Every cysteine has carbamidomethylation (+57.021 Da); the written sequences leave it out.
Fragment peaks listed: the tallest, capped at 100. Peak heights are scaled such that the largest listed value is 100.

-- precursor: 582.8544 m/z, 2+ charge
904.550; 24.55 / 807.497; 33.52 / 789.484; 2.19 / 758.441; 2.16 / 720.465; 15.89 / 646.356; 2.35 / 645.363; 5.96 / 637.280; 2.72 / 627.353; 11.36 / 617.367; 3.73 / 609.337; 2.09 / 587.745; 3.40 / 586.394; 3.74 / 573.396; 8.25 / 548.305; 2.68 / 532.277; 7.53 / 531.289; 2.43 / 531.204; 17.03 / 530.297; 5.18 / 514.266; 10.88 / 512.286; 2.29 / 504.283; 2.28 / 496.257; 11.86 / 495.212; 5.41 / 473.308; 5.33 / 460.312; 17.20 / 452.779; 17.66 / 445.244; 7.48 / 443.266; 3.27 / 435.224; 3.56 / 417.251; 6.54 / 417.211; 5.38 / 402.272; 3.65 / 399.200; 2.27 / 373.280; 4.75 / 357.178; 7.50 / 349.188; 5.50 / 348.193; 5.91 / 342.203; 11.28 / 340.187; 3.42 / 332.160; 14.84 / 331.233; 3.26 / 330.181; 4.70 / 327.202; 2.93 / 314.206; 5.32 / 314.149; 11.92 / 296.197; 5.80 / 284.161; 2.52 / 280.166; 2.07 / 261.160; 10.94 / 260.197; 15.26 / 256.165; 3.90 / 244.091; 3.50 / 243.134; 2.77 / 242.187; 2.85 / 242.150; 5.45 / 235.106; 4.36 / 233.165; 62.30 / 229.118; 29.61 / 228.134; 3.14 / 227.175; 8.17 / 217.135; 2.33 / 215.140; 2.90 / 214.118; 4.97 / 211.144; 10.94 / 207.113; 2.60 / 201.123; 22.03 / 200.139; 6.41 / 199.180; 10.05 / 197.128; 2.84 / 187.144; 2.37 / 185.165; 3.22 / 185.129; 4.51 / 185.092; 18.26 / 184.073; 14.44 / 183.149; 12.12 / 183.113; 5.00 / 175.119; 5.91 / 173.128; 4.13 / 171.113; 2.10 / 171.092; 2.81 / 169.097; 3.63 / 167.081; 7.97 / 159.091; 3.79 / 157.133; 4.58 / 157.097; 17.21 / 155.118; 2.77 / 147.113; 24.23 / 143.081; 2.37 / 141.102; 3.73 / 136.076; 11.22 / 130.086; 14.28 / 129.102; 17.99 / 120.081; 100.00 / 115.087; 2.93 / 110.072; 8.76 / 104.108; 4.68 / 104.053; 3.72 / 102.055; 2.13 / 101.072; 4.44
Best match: LFPSFISLLK
How sure: 0.99
Runners-up: none
Mods: none
Molecular formula: C59H93N11O13
Calculated mass: 1163.6954 Da
Backbone bonds with an ion: 8 of 9
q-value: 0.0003
Protein: Uncharacterized protein (NCU07037, Q7S999)
Residues the ladder does not order: L1-F2
Fragment ions: y1 (147.113), y2 (260.197), y3 (373.280), y4 (460.312), y5 (573.396), y6 (720.465), y7 (807.497), y8 (904.550), y8^2 (452.779), b2 (261.160), b4 (445.244), y1-18 (129.102), y1-17 (130.086), y2-18 (242.187), y7-18 (789.484), a2 (233.165), a4 (417.251), int. PS-28 (157.097), int. PS-18 (167.081), int. IS-28 (173.128), int. IS-18 (183.113), int. PS (185.092), int. LL-28 (199.180), int. IS (201.123), int. SF-28 (207.113), int. LL (227.175), int. SF (235.106), int. ISL-18 (296.197), int. FPS-18 (314.149), int. ISL (314.206), int. SFI-18 (330.181), int. FPS (332.160), int. SFI (348.193), int. SFIS (435.224), int. PSFIS (532.277), int. PSFISL (645.363), imm F (120.081)

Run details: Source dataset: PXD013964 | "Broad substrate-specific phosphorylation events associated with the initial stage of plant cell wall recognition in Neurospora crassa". Species: Neurospora crassa. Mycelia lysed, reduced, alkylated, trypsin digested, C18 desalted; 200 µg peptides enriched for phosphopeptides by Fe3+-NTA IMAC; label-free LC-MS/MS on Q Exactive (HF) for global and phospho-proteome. Experimental condition: strain: FGSC 2489; genotype: wild type; medium: Vogel's salts, pre-grown on 2% sucrose; treatment: glucomannodextrins; dose: 2 mM; time: 2 minute. Cleavage enzyme: trypsin.